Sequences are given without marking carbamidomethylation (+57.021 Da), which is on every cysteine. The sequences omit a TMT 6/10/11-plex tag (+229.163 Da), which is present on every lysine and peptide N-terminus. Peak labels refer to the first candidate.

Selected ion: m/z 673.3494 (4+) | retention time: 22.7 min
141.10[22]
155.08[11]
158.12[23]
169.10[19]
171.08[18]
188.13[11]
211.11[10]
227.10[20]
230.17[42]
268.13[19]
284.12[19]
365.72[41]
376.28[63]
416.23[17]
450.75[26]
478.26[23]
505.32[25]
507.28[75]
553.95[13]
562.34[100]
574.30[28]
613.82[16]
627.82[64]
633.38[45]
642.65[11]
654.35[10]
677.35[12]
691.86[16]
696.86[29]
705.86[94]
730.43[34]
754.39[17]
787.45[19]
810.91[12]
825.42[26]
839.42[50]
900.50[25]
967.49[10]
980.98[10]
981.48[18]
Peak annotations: {"376.28": "y1 +K", "505.32": "y2 +E", "562.34": "y3 +G", "633.38": "y4 +A", "730.43": "y5 +P", "365.72": "y5(2+)", "787.45": "y6 +G", "900.50": "y7 +P(ox)", "450.75": "y7(2+)", "507.28": "y8(2+) +P(ox)", "416.23": "b2 +GE", "574.30": "b4 +TG", "478.26": "b8(2+)", "627.82": "b11(2+) +P(ox)GE", "677.35": "b12(2+) +V", "705.86": "b13(2+) +G", "754.39": "b14(2+) +P", "810.91": "b15(2+) +P(ox)", "839.42": "b16(2+) +G", "980.98": "b19(2+) +P(ox)P(ox)G", "696.86": "b13-H2O(2+)", "141.10": "internal-PA-CO", "155.08": "internal-GP", "169.10": "internal-PA", "171.08": "internal-P(ox)G", "211.11": "internal-PP(ox)", "227.10": "internal-P(ox)P(ox)", "268.13": "internal-GPP(ox)", "284.12": "internal-P(ox)GP(ox)", "230.17": "tag ion", "981.48": "b19(2+) M+1"}
Best candidate: GETGPAGRP(ox)GEVGPP(ox)GP(ox)P(ox)GPAGEK [moderate]

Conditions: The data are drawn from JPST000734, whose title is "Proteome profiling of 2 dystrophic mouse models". Organism: Mus musculus. Sample conditions: strain: C57BL/6 background; material: tibialis anterior muscle; health: mixed: healthy and Duchenne muscular dystrophy models; multiplexed genotypes: wild type, mdx, mdx52 (3 mice each); fraction: IEF fraction 64. Cleavage enzyme: trypsin. Instrument = Q Exactive; fragmentation = HCD.